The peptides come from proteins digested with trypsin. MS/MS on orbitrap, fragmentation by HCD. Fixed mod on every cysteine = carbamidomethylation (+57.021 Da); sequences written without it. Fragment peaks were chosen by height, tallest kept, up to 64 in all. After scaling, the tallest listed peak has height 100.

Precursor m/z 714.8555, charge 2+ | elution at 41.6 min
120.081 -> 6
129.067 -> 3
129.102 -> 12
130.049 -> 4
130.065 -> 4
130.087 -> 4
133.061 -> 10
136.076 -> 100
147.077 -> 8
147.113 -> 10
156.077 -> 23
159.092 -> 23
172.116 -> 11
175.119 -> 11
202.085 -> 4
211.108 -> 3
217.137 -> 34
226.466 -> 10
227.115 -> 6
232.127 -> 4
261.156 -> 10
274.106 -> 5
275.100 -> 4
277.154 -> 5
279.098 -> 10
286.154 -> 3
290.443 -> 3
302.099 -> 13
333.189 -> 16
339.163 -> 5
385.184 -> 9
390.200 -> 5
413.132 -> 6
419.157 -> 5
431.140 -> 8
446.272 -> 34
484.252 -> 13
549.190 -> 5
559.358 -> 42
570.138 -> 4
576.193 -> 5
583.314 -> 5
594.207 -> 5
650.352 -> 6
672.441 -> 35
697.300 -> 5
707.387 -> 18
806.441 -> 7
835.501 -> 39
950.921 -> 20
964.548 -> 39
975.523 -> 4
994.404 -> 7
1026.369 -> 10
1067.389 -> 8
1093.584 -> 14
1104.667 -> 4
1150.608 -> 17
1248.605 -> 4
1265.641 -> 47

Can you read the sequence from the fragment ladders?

The neutral mass is 1427.696 Da for the 2+ precursor at m/z 714.8555.

Series: y; read from: C-terminus; start: water plus a proton (19.018):
y1 175.119: +156.101 = R
y3 333.189: +158.070 = possibly A + S, or G + T
y4 446.272: +113.083 = L/I
y5 559.358: +113.086 = L/I
y6 672.441: +113.083 = L/I
y7 835.501: +163.060 = Y
y8 964.548: +129.047 = E
y9 1093.584: +129.036 = E
y10 1150.608: +57.024 = G
y11 1265.641: +115.033 = maybe D
From the final y ion to the whole peptide (MH+): 163.06 = Y

Take a proton (1.007) as the start and read the b series from the N-terminus:
b2 279.098: +278.091 = possibly D + Y, or F + M, or M + M(+15.99)
b? 594.207: +315.109 = possibly E + W

Together the steps give Y[115.033 Da]GEEYLLL[158.070 Da]R, with each open stretch written as its mass. Mass does not tell L from I, so L stands for either.

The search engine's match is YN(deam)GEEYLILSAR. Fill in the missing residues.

115.033 = N(deam) (calculated 115.027)
158.070 = SA (calculated 158.069)
Whole peptide: calculated 1427.693 Da, measured 1427.696.

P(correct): 0.99
Annotation: immonium Y = 136.076; y1 = 175.119; int. YL = 277.154; b2 = 279.098; int. N(deam)GE = 302.099; y3 = 333.189; int. N(deam)GEE = 431.140; y4 = 446.272; y5 = 559.358; b5-H2O = 576.193; b5 = 594.207; y6 = 672.441; y7 = 835.501; y8 = 964.548; y9 = 1093.584; y10 = 1150.608; y11-NH3 = 1248.605; y11 = 1265.641